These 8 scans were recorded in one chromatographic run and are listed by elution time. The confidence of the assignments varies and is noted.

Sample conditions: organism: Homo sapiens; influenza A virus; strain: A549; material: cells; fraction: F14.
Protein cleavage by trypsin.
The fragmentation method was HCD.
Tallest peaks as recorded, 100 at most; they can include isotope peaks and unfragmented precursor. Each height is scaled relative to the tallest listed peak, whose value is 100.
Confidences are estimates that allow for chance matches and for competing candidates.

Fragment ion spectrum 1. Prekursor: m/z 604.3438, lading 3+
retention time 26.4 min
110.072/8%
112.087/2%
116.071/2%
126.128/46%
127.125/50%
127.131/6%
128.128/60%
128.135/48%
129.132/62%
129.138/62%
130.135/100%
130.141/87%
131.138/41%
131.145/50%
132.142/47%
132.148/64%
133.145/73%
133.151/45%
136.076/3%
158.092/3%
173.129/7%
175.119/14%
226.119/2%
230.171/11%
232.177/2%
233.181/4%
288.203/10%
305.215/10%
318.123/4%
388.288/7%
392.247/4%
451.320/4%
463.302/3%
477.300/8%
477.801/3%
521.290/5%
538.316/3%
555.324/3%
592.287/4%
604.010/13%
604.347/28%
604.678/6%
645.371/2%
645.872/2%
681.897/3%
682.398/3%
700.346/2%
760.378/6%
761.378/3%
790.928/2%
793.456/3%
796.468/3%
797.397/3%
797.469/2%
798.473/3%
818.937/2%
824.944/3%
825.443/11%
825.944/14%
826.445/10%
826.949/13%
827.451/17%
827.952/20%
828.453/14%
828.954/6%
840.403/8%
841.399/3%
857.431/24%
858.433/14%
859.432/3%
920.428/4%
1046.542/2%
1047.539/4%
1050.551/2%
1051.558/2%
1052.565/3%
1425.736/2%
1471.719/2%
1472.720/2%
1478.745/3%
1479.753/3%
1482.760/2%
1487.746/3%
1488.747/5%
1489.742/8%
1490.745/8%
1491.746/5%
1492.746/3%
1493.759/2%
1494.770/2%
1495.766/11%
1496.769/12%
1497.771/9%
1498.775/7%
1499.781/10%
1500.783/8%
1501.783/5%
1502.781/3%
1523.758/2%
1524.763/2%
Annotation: 112.087 imm R-NH3, 126.128 reporter ion, 127.125 reporter ion, 127.131 reporter ion, 128.128 reporter ion, 128.135 reporter ion, 129.132 reporter ion, 129.138 reporter ion, 130.135 reporter ion, 130.141 reporter ion, 131.138 reporter ion, 131.145 reporter ion, 132.142 reporter ion, 132.148 reporter ion, 133.145 reporter ion, 133.151 reporter ion, 158.092 y1-NH3+, 175.119 y1+, 226.119 int PAG, 305.215 intact tag, 318.123 y2-NH3+, 392.247 b1+, 477.300 b3++, 477.801 b3++ isotope, 521.290 b2+, 592.287 y5+, 604.010 p+++, 604.347 p+++ isotope, 604.678 p+++ 2nd isotope, 645.371 y9++, 645.872 y9++ isotope, 681.897 b8++, 682.398 b8++ isotope, 760.378 y7+, 761.378 y7+ isotope, 840.403 y8-NH3+, 857.431 y8+, 858.433 y8+ isotope, 859.432 y8+ 2nd isotope
Putative peptide: (tmtpro)-SEK(tmtpro)PPAGSIC(cam)R picked at isotope +1, probability 0.99
Monoisotopic mass: 1809.0064 Da | Matched intensity: 75% | Source protein: Ribosomal RNA processing protein 1 homolog A (RRP1, P56182) | Observed mass: 1810.010 Da (M+1 peak)

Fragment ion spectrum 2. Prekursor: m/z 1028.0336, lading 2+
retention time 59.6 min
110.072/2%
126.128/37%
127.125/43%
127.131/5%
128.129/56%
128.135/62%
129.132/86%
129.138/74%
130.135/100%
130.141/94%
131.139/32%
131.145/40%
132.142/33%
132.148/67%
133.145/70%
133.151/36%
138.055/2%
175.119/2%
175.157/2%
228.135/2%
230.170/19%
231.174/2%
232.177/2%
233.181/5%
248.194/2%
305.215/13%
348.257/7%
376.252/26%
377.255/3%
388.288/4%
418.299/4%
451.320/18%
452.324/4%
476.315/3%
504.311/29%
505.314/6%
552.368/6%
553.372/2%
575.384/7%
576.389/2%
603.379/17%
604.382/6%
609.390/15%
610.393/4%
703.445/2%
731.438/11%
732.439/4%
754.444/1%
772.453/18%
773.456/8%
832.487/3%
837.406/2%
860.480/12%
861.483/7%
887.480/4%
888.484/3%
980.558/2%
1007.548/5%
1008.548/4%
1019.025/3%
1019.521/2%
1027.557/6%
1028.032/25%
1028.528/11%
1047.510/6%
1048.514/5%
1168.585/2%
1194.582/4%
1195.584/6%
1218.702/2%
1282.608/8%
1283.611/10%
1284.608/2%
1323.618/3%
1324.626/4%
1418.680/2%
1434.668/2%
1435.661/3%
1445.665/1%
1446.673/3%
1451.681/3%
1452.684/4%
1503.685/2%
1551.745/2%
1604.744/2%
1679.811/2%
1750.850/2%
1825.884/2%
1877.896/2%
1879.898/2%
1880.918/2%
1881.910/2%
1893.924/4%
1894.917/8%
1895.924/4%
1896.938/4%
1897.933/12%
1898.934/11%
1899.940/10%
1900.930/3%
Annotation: 126.128 reporter ion, 127.125 reporter ion, 127.131 reporter ion, 128.129 reporter ion, 128.135 reporter ion, 129.132 reporter ion, 129.138 reporter ion, 130.135 reporter ion, 130.141 reporter ion, 131.139 reporter ion, 131.145 reporter ion, 132.142 reporter ion, 132.148 reporter ion, 133.145 reporter ion, 133.151 reporter ion, 228.135 int QV, 305.215 intact tag, 348.257 a1+, 376.252 b1+, 377.255 b1+ isotope, 451.320 y1+, 452.324 y1+ isotope, 476.315 a2+, 504.311 b2+, 505.314 b2+ isotope, 552.368 y2+, 553.372 y2+ isotope, 575.384 a3+, 576.389 a3+ isotope, 603.379 b3+, 604.382 b3+ isotope, 609.390 y3+, 610.393 y3+ isotope, 703.445 a4+, 731.438 b4+, 732.439 b4+ isotope, 754.444 y4-H2O+, 772.453 y4+, 773.456 y4+ isotope, 832.487 a5+, 860.480 b5+, 861.483 b5+ isotope, 887.480 y5+, 888.484 y5+ isotope, 1007.548 b6+, 1008.548 b6+ isotope, 1019.025 p-NH3++, 1019.521 p-NH3++ isotope, 1047.510 y6+, 1048.514 y6+ isotope, 1194.582 y7+, 1195.584 y7+ isotope, 1282.608 b8+, 1283.611 b8+ isotope, 1284.608 b8+ 2nd isotope, 1323.618 y8+, 1324.626 y8+ isotope, 1445.665 b9+, 1446.673 b9+ isotope, 1451.681 y9+, 1452.684 y9+ isotope
Putative peptide: (tmtpro)-AQVQEFC(cam)DYGTK(tmtpro) picked at isotope +1, probability 0.99
Monoisotopic mass: 2053.0436 Da | Matched intensity: 87% | Source protein: N(6)-adenosine-methyltransferase catalytic subunit METTL3 (METTL3, Q86U44) | Observed mass: 2054.053 Da (M+1 peak)

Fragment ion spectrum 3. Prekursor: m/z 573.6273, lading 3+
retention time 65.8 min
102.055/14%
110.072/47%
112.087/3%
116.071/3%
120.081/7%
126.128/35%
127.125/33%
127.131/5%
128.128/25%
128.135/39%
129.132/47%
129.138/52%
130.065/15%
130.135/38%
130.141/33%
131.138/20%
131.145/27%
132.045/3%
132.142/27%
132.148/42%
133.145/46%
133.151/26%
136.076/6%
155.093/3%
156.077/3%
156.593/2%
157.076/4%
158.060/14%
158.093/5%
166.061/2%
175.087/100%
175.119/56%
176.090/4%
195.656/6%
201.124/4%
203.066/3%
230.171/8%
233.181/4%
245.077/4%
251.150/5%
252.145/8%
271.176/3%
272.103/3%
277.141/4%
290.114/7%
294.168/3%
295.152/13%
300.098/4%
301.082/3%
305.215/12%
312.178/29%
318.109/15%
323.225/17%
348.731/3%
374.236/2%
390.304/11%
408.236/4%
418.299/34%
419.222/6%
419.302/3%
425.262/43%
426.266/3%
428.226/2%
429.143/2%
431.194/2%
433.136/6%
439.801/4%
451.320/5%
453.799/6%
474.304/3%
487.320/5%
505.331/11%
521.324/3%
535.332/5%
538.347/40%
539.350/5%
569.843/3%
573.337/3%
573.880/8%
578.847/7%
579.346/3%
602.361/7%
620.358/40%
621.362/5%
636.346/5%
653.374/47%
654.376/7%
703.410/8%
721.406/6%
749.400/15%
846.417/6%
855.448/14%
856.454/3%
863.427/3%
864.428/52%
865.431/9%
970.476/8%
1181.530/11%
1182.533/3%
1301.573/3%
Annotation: 102.055 imm E, 110.072 imm H, 112.087 imm R-NH3, 126.128 reporter ion, 127.125 reporter ion, 127.131 reporter ion, 128.128 reporter ion, 128.135 reporter ion, 129.132 reporter ion, 129.138 reporter ion, 130.135 reporter ion, 130.141 reporter ion, 131.138 reporter ion, 131.145 reporter ion, 132.142 reporter ion, 132.148 reporter ion, 133.145 reporter ion, 133.151 reporter ion, 156.593 y2++, 158.093 y1-NH3+, 175.119 y1+, 203.066 int SD, 245.077 int DE, 251.150 int IH, 290.114 int DW(ox)-CO, 294.168 y2-H2O+, 295.152 y2-NH3+, 305.215 intact tag, 312.178 y2+, 318.109 int DW(ox), 390.304 a1+, 408.236 y3-NH3+, 418.299 b1+, 419.222 y6-H2O++, 419.302 b1+ isotope, 425.262 y3+, 426.266 y3+ isotope, 428.226 y6++, 431.194 int W(ox)DI, 433.136 int DW(ox)D, 487.320 b2-H2O+, 505.331 b2+, 521.324 y4-NH3+, 538.347 y4+, 539.350 y4+ isotope, 620.358 b3+, 621.362 b3+ isotope, 636.346 y5-NH3+, 653.374 y5+, 654.376 y5+ isotope, 721.406 a4+, 749.400 b4+, 846.417 b5-H2O+, 855.448 y6+, 856.454 y6+ isotope, 864.428 b5+, 865.431 b5+ isotope, 970.476 y7+, 1181.530 b7+, 1182.533 b7+ isotope, 1301.573 y10+
Putative peptide: (tmtpro)-ISDEDW(ox)DIIHR, probability 0.90
Monoisotopic mass: 1717.8596 Da | Matched intensity: 79% | Source protein: Peroxisomal multifunctional enzyme type 2 (HSD17B4, P51659) | Observed mass: 1717.860 Da

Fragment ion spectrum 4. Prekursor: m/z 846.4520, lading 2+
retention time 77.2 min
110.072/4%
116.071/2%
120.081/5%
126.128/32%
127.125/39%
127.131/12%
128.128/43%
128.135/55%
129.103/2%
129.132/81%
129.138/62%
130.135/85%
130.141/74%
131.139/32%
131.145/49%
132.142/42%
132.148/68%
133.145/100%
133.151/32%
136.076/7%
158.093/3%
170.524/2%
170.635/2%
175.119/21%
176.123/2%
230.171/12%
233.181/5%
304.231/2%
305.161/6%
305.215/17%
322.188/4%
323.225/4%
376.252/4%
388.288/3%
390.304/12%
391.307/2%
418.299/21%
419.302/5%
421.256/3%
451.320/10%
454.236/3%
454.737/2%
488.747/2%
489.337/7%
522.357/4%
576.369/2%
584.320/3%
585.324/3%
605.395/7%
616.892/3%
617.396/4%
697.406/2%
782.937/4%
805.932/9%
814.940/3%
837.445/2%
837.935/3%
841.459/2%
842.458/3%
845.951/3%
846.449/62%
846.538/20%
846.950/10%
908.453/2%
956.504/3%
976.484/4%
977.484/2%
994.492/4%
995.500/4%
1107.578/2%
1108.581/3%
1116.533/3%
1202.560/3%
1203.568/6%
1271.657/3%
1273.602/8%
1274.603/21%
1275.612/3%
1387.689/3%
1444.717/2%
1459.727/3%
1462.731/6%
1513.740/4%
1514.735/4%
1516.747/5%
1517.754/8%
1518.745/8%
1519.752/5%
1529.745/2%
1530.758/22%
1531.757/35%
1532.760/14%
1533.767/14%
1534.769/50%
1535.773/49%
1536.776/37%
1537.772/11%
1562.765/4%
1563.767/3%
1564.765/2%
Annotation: 120.081 imm F, 126.128 reporter ion, 127.125 reporter ion, 127.131 reporter ion, 128.128 reporter ion, 128.135 reporter ion, 129.132 reporter ion, 129.138 reporter ion, 130.135 reporter ion, 130.141 reporter ion, 131.139 reporter ion, 131.145 reporter ion, 132.142 reporter ion, 132.148 reporter ion, 133.145 reporter ion, 133.151 reporter ion, 136.076 imm Y, 158.093 y1-NH3+, 175.119 y1+, 176.123 y1+ isotope, 305.161 y2-NH3+, 305.215 intact tag, 322.188 y2+, 390.304 a1+, 391.307 a1+ isotope, 418.299 b1+, 419.302 b1+ isotope, 421.256 y3+, 489.337 b2+, 576.369 b3+, 584.320 y4+, 585.324 y4+ isotope, 697.406 y5+, 841.459 y7+, 842.458 y7+ isotope, 845.951 p++, 846.449 p++ isotope, 846.950 p++ 2nd isotope, 976.484 b7-H2O+, 977.484 b7-H2O+ isotope, 994.492 b7+, 995.500 b7+ isotope, 1107.578 b8+, 1108.581 b8+ isotope, 1202.560 y10+, 1203.568 y10+ isotope, 1273.602 y11+, 1274.603 y11+ isotope, 1275.612 y11+ 2nd isotope
Putative peptide: (tmtpro)-IASC(cam)NGSIYVFR picked at isotope +1, probability 0.99
Monoisotopic mass: 1689.8833 Da | Matched intensity: 72% | Source protein: Kelch repeat and BTB domain-containing protein 4 (KBTBD4, Q9NVX7) | Observed mass: 1690.889 Da (M+1 peak)

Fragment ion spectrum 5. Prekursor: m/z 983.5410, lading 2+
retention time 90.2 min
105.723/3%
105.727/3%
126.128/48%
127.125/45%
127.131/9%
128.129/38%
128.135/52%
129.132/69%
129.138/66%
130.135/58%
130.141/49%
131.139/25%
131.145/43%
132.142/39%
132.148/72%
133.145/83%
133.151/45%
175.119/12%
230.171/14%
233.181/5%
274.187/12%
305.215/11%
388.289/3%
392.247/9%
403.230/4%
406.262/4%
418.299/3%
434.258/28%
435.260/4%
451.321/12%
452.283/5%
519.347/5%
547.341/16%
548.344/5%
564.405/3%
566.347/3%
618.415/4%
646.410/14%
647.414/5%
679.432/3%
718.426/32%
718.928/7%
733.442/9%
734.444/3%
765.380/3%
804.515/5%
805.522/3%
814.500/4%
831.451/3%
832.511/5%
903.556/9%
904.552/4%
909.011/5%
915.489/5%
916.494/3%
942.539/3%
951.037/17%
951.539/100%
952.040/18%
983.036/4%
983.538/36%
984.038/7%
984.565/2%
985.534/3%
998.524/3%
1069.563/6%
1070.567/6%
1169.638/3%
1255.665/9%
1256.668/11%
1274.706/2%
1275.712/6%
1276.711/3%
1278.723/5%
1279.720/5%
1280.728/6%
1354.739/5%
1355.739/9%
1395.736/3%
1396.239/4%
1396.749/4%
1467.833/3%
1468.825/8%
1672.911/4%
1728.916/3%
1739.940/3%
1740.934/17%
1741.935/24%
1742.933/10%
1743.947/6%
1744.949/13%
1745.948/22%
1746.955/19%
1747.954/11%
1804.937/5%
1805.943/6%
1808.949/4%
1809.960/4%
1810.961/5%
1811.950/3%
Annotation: 126.128 reporter ion, 127.125 reporter ion, 127.131 reporter ion, 128.129 reporter ion, 128.135 reporter ion, 129.132 reporter ion, 129.138 reporter ion, 130.135 reporter ion, 130.141 reporter ion, 131.139 reporter ion, 131.145 reporter ion, 132.142 reporter ion, 132.148 reporter ion, 133.145 reporter ion, 133.151 reporter ion, 175.119 y1+, 274.187 y2+, 305.215 intact tag, 403.230 y3+, 406.262 a1+, 434.258 b1+, 435.260 b1+ isotope, 519.347 a2+, 547.341 b2+, 548.344 b2+ isotope, 618.415 a3+, 646.410 b3+, 647.414 b3+ isotope, 733.442 b4+, 734.444 b4+ isotope, 804.515 a5+, 805.522 a5+ isotope, 814.500 b5-H2O+, 832.511 b5+, 903.556 b6+, 904.552 b6+ isotope, 915.489 y8+, 916.494 y8+ isotope, 951.037 p-CH4SO++, 951.539 p-CH4SO++ isotope, 952.040 p-CH4SO++ 2nd isotope, 983.036 p++, 983.538 p++ isotope, 984.038 p++ 2nd isotope, 998.524 y9-CH4SO+, 1069.563 y10-CH4SO+, 1070.567 y10-CH4SO+ isotope, 1255.665 y12-CH4SO+, 1256.668 y12-CH4SO+ isotope, 1354.739 y13-CH4SO+, 1355.739 y13-CH4SO+ isotope
Putative peptide: (tmtpro)-EIVSVAM(ox)AQALEEVR picked at isotope +1, probability 0.99
Monoisotopic mass: 1964.0573 Da | Matched intensity: 77% | Source protein: Golgin subfamily A member 1 (GOLGA1, Q92805) | Observed mass: 1965.067 Da (M+1 peak)

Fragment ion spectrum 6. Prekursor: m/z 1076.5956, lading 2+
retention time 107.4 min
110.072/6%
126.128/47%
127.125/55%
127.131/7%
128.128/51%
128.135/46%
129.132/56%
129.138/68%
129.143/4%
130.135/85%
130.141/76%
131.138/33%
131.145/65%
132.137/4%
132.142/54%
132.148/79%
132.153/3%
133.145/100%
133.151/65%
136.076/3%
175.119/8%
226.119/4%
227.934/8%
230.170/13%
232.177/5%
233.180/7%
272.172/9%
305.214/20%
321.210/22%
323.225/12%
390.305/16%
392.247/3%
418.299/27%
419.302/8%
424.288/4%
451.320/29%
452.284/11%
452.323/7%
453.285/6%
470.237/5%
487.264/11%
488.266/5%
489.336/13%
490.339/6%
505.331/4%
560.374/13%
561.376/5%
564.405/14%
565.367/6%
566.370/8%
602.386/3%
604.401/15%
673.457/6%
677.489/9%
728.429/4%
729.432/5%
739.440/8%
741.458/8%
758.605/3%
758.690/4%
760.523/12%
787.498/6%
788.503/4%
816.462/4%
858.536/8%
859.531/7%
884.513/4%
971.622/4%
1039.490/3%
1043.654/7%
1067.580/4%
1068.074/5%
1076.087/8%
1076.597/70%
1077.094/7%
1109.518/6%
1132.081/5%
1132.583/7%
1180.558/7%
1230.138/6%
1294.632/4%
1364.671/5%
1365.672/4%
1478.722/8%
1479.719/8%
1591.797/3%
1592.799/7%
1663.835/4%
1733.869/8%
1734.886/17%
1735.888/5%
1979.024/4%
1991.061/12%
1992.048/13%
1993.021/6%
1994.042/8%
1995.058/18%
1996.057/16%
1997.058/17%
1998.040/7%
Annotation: 126.128 reporter ion, 127.125 reporter ion, 127.131 reporter ion, 128.128 reporter ion, 128.135 reporter ion, 129.132 reporter ion, 129.138 reporter ion, 129.143 reporter ion, 130.135 reporter ion, 130.141 reporter ion, 131.138 reporter ion, 131.145 reporter ion, 132.137 reporter ion, 132.142 reporter ion, 132.148 reporter ion, 132.153 reporter ion, 133.145 reporter ion, 133.151 reporter ion, 136.076 imm Y, 175.119 y1+, 305.214 intact tag, 390.305 a1+, 418.299 b1+, 419.302 b1+ isotope, 470.237 y4-NH3+, 487.264 y4+, 488.266 y4+ isotope, 489.336 b2+, 490.339 b2+ isotope, 560.374 b3+, 561.376 b3+ isotope, 673.457 b4+, 787.498 b5+, 788.503 b5+ isotope, 858.536 b6+, 971.622 b7+, 1067.580 p-NH3++, 1068.074 p-NH3++ isotope, 1076.087 p++, 1076.597 p++ isotope, 1077.094 p++ 2nd isotope, 1109.518 y9+, 1180.558 y10+, 1364.671 y12+, 1365.672 y12+ isotope, 1478.722 y13+, 1479.719 y13+ isotope, 1591.797 y14+, 1592.799 y14+ isotope, 1733.869 y16+, 1734.886 y16+ isotope, 1735.888 y16+ 2nd isotope
Putative peptide: (tmtpro)-IAALNALAAC(cam)N(deam)YLPQSR picked at isotope +1, probability 0.80; alternatively (tmtpro)-IAALNALAAC(cam)NYLPQSR picked at isotope +2, probability 0.10
Either deamidation, or the instrument picked a heavier isotope.
Source protein: Transformation/transcription domain-associated protein (TRRAP, Q9Y4A5) | Observed mass: 2151.177 Da (M+1 peak)

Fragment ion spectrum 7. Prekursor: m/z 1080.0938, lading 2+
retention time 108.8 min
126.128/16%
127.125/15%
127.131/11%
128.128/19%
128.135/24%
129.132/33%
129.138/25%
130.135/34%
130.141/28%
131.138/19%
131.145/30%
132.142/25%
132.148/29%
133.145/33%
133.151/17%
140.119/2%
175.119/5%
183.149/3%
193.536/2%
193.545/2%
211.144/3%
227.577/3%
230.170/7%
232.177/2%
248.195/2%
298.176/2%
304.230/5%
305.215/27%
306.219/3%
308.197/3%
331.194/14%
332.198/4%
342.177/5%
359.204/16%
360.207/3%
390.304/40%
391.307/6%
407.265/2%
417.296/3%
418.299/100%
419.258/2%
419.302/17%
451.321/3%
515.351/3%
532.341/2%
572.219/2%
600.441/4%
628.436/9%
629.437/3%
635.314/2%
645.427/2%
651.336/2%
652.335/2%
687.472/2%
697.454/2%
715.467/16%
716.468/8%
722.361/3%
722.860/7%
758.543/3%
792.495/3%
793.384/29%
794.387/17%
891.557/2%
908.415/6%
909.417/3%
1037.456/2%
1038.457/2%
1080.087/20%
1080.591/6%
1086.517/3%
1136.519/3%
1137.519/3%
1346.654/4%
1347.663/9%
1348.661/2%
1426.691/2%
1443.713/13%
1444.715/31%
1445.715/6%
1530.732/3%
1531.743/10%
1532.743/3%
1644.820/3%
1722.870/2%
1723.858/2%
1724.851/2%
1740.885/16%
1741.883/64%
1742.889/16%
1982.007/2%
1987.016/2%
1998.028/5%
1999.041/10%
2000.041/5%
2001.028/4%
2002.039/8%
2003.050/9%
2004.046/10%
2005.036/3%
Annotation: 126.128 reporter ion, 127.125 reporter ion, 127.131 reporter ion, 128.128 reporter ion, 128.135 reporter ion, 129.132 reporter ion, 129.138 reporter ion, 130.135 reporter ion, 130.141 reporter ion, 131.138 reporter ion, 131.145 reporter ion, 132.142 reporter ion, 132.148 reporter ion, 133.145 reporter ion, 133.151 reporter ion, 175.119 y1+, 183.149 int PL-CO, 211.144 int PL, 298.176 int PLS, 305.215 intact tag, 306.219 intact tag isotope, 308.197 int PPL, 342.177 y3-NH3+, 359.204 y3+, 360.207 y3+ isotope, 390.304 a1+, 391.307 a1+ isotope, 407.265 int PPLV, 418.299 b1+, 419.302 b1+ isotope, 515.351 b2+, 600.441 a3+, 628.436 b3+, 629.437 b3+ isotope, 635.314 y5+, 651.336 int PPLVED, 652.335 int PPLVED isotope, 687.472 a4+, 697.454 b4-H2O+, 715.467 b4+, 716.468 b4+ isotope, 722.361 y13++, 722.860 y13++ isotope, 793.384 y7+, 794.387 y7+ isotope, 891.557 b6-H2O+, 908.415 y8+, 909.417 y8+ isotope, 1037.456 y9+, 1038.457 y9+ isotope, 1136.519 y10+, 1137.519 y10+ isotope, 1346.654 y12+, 1347.663 y12+ isotope, 1348.661 y12+ 2nd isotope, 1426.691 y13-NH3+, 1443.713 y13+, 1444.715 y13+ isotope, 1445.715 y13+ 2nd isotope, 1530.732 y14+, 1531.743 y14+ isotope, 1532.743 y14+ 2nd isotope, 1722.870 y16-H2O+, 1723.858 y16-NH3+, 1724.851 y16-NH3+ isotope, 1740.885 y16+, 1741.883 y16+ isotope, 1742.889 y16+ 2nd isotope
Putative peptide: (tmtpro)-LPLSPPLVEDSAFEPSR picked at isotope +1, probability 0.99
Monoisotopic mass: 2157.1642 Da | Matched intensity: 85% | Source protein: Molybdopterin synthase catalytic subunit (MOCS2, O96007) | Observed mass: 2158.173 Da (M+1 peak)

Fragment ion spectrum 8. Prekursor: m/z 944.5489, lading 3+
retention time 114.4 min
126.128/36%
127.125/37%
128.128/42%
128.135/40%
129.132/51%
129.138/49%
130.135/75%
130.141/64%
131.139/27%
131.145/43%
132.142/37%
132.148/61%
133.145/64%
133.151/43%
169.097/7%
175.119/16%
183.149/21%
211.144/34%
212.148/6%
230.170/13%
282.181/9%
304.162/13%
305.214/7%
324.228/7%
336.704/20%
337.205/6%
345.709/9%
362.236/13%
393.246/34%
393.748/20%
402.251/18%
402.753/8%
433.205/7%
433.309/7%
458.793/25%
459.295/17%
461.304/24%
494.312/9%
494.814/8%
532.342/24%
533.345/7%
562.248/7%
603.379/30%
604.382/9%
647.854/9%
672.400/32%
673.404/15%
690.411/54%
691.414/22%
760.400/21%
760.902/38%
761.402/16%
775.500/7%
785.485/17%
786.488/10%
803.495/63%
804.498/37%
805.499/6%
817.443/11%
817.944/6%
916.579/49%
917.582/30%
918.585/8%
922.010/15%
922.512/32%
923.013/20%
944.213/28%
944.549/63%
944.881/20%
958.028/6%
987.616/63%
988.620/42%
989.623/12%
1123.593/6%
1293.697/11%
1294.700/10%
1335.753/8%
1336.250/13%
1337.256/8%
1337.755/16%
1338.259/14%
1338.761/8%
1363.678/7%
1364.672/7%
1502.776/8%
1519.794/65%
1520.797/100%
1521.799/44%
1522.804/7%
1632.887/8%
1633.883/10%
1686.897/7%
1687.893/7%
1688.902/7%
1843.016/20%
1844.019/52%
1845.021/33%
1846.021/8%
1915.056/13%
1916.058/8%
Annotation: 126.128 reporter ion, 127.125 reporter ion, 128.128 reporter ion, 128.135 reporter ion, 129.132 reporter ion, 129.138 reporter ion, 130.135 reporter ion, 130.141 reporter ion, 131.139 reporter ion, 131.145 reporter ion, 132.142 reporter ion, 132.148 reporter ion, 133.145 reporter ion, 133.151 reporter ion, 169.097 int AP, 175.119 y1+, 183.149 int PL-CO, 211.144 int PL, 212.148 int PL isotope, 282.181 int LAP, 304.162 y2+, 305.214 intact tag, 324.228 int PLL, 362.236 b1+, 433.205 y3+, 433.309 a2+, 461.304 b2+, 532.342 b3+, 533.345 b3+ isotope, 562.248 y4+, 603.379 b4+, 604.382 b4+ isotope, 672.400 b5-H2O+, 673.404 b5-H2O+ isotope, 690.411 b5+, 691.414 b5+ isotope, 760.400 y10++, 760.902 y10++ isotope, 761.402 y10++ 2nd isotope, 775.500 a6+, 785.485 b6-H2O+, 786.488 b6-H2O+ isotope, 803.495 b6+, 804.498 b6+ isotope, 805.499 b6+ 2nd isotope, 916.579 b7+, 917.582 b7+ isotope, 918.585 b7+ 2nd isotope, 922.010 y13++, 922.512 y13++ isotope, 923.013 y13++ 2nd isotope, 987.616 b8+, 988.620 b8+ isotope, 989.623 b8+ 2nd isotope, 1123.593 y6+, 1293.697 y8+, 1294.700 y8+ isotope, 1502.776 y10-NH3+, 1519.794 y10+, 1520.797 y10+ isotope, 1521.799 y10+ 2nd isotope, 1522.804 y10+ 3rd isotope, 1632.887 y11+, 1633.883 y11+ isotope, 1843.016 y13+, 1844.019 y13+ isotope, 1845.021 y13+ 2nd isotope, 1846.021 y13+ 3rd isotope
Putative peptide: (tmtpro)-GVAASLLAPLLPEGIK(tmtpro)EEEER picked at isotope +2, probability 0.99
Monoisotopic mass: 2828.6145 Da | Matched intensity: 81% | Source protein: Formin-binding protein 4 (FNBP4, Q8N3X1) | Observed mass: 2830.625 Da (M+2 peak)